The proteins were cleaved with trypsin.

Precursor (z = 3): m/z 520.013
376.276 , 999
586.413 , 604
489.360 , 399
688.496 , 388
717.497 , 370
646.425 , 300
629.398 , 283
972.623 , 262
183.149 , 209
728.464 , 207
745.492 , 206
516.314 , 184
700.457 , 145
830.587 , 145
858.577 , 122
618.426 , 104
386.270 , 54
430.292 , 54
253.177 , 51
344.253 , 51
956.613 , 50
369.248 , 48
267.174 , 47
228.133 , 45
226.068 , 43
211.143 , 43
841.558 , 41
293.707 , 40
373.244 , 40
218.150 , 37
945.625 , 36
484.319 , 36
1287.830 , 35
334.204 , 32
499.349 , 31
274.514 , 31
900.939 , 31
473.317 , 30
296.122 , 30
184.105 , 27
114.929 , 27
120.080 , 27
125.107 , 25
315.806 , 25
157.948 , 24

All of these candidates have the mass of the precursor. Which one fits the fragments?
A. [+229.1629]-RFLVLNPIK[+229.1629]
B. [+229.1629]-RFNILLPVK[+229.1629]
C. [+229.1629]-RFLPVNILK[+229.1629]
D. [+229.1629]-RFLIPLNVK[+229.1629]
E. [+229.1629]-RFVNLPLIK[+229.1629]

A; [+229.1629]-RFLVLNPIK[+229.1629].

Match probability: 99%
Annotation:
  376.276 y1
  489.360 y2
  586.413 y3
  293.707 y3++
  700.457 y4
  386.270 b1
  267.174 b2++
  646.425 b3
  745.492 b4
  858.577 b5
  972.623 b6
  516.314 b2-NH3
  629.398 b3-NH3
  728.464 b4-NH3
  841.558 b5-NH3
  618.426 a3
  717.497 a4
  830.587 a5
  183.149 internal PI-CO
  211.143 internal PI
  228.133 internal LN
  120.080 F immonium